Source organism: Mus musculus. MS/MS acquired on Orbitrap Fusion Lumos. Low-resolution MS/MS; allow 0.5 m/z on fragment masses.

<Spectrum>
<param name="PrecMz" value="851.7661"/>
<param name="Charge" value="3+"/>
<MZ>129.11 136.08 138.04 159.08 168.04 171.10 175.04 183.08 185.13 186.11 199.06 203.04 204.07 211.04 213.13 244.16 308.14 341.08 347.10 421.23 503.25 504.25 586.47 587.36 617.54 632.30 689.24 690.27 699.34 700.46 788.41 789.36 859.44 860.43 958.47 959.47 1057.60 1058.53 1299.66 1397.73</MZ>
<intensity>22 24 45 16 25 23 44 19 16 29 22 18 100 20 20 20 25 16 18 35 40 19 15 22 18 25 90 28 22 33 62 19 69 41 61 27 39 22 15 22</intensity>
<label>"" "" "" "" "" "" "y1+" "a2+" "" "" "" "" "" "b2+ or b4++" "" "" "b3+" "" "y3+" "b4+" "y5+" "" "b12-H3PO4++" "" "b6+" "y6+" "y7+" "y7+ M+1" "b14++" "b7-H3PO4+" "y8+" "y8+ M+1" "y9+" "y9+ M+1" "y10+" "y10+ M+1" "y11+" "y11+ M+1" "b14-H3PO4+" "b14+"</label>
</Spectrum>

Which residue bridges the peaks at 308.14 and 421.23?
A residue mass of 113.08, that of leucine or isoleucine (L/I), matches the observed gap of 113.09.

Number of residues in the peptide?
The peptide is 26 residues long.

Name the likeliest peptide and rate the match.
LPPLPVT[Phospho]PGMEGAGVVVAVGEGVGDR
Estimated probability: 0.99

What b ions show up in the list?
b3, b4, b6 and b14.